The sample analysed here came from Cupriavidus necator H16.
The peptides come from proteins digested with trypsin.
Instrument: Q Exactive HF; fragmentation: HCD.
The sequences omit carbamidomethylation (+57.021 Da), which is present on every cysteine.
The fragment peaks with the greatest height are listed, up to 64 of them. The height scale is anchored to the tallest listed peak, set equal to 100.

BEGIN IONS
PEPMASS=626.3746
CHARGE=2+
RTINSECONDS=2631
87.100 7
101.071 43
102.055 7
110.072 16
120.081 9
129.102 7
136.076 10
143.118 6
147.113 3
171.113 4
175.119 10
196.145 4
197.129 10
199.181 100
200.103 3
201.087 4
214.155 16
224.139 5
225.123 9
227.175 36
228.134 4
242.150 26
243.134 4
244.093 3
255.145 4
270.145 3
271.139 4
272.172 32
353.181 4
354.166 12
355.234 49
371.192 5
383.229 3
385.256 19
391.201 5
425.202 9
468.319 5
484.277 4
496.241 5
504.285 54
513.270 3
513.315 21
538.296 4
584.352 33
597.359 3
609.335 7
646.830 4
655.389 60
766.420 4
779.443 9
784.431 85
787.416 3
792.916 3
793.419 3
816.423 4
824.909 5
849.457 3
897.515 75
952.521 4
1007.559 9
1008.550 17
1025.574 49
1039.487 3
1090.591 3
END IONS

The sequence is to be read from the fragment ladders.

With a charge of 2+, the precursor at m/z 626.3746 amounts to 1250.735 Da as a neutral molecule.

y fragments, read from the C-terminus, starting with one water and one proton (19.018):
y1 175.119: +156.101 = R
y2 272.172: +97.053 = P
y3 385.256: +113.084 = L/I
y4 513.315: +128.059 = Q
y5 584.352: +71.037 = A
y6 655.389: +71.037 = A
y7 784.431: +129.042 = E
y8 897.515: +113.084 = L/I
y9 1025.574: +128.059 = Q
MH+ minus the last y ion: 226.17 = possibly L/I + L/I

b ions in order from the N-terminus, measured from a proton (1.007):
b2 227.175: +226.168 = possibly L/I + L/I
b3 355.234: +128.059 = Q
b4 468.319: +113.085 = L/I
b5 597.359: +129.040 = E

Together the steps give [gap 226.168]QLEAAQLPR, with each open stretch written as its mass. Leu and Ile weigh the same, so both are written L.

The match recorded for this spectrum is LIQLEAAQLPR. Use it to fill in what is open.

Gap 226.168 -> LI (226.168)
The whole peptide comes to 1250.735 Da, against 1250.735 measured.

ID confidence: firm, 99%
Fragment assignments:
199.18  a2
784.43  y7
897.52  y8
655.39  y6
504.29  y9-18(2+)
355.23  b3
1025.57  y9
101.07  immonium Q
227.18  b2
584.35  y5
272.17  y2
242.15  internal IQ
513.32  y4
385.26  y3
1008.55  y9-17
214.16  internal IQ-28
175.12  y1
225.12  internal LE-18
1007.56  y9-18
102.06  immonium E
371.19  internal QLE
468.32  b4
255.15  y2-17
353.18  internal QLE-18
271.14  internal AAQ
243.13  internal LE
201.09  internal EA
766.42  y7-18
484.28  internal IQLE
597.36  b5
200.10  internal AQ